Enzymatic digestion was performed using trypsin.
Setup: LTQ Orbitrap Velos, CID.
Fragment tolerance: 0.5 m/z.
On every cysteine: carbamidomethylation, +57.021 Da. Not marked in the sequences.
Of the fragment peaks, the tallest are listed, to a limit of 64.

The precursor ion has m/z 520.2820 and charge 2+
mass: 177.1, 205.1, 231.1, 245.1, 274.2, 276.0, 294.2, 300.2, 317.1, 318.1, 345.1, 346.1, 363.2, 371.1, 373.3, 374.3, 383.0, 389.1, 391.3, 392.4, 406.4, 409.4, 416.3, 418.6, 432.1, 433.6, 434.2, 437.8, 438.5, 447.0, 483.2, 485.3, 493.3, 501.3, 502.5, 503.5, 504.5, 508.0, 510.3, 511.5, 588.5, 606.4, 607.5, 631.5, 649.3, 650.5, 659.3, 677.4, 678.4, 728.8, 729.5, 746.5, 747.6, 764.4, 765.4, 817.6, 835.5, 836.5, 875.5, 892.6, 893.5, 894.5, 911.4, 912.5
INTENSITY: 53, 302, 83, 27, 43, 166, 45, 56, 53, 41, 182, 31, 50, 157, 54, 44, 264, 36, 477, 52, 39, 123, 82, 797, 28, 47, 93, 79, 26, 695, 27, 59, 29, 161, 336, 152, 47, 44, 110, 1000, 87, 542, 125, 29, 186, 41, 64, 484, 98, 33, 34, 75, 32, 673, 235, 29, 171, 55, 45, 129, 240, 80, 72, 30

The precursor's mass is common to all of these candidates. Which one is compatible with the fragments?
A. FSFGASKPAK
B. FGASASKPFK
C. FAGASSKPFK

B, namely FGASASKPFK.

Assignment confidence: confident
Assigned peaks: 177.1 a2 | 205.1 b2 | 276.0 b3 | 294.2 y2 | 345.1 b4-18 | 363.2 b4 | 373.3 y3-18 | 383.0 y7^2 | 391.3 y3 | 392.4 y3 iso1 | 409.4 y8-18^2 | 416.3 b5-18 | 418.6 y8^2 | 434.2 b5 | 447.0 y9^2 | 493.3 a6 | 501.3 y4-18 | 511.5 p-18^2 | 588.5 y5-18 | 606.4 y5 | 607.5 y5 iso1 | 649.3 b7 | 677.4 y6 | 678.4 y6 iso1 | 729.5 b8-17 | 764.4 y7 | 765.4 y7 iso1 | 835.5 y8 | 836.5 y8 iso1 | 892.6 y9 | 893.5 b9 | 894.5 b9 iso1